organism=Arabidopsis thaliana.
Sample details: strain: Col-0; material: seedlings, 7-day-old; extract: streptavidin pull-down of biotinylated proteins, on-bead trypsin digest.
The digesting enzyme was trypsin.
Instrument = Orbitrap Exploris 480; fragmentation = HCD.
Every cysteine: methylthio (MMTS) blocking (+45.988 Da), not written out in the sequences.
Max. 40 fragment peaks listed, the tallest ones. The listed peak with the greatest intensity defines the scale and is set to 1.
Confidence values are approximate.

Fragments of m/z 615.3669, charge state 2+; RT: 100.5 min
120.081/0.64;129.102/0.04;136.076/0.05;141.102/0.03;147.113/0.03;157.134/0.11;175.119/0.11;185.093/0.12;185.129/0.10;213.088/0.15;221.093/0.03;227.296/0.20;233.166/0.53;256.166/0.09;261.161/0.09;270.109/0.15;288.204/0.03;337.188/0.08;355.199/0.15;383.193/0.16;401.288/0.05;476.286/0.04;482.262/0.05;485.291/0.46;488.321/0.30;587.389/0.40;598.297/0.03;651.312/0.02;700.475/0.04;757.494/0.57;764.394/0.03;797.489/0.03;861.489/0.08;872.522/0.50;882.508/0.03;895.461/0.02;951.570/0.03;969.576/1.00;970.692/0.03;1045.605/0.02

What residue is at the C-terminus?
Residue: arginine (R).

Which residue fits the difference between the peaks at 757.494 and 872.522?
Gap 115.028: aspartate (D), residue mass 115.027.

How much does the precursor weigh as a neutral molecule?
Neutral mass: 1228.719 Da; formula: (m/z − 1.00728) × 2.

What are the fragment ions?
{"imm F": 120.081, "y1": 175.119, "int(PD-CO)": 185.093, "int(PD)": 213.088, "a2": 233.166, "b2": 261.161, "int(PDG)": 270.109, "y2": 288.204, "int(LPDG)": 383.193, "y3": 401.288, "y9-H2O++": 476.286, "int(PDGLV)": 482.262, "y9++": 485.291, "y4": 488.321, "y5": 587.389, "y6": 700.475, "y7": 757.494, "y8": 872.522, "y9-H2O": 951.570, "y9": 969.576}

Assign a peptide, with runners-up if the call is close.
FLPDGLVSIIR [0.99]

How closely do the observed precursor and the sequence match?
That is an error of +1.0 ppm, since the calculated m/z is 615.3663.

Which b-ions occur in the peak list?
b2.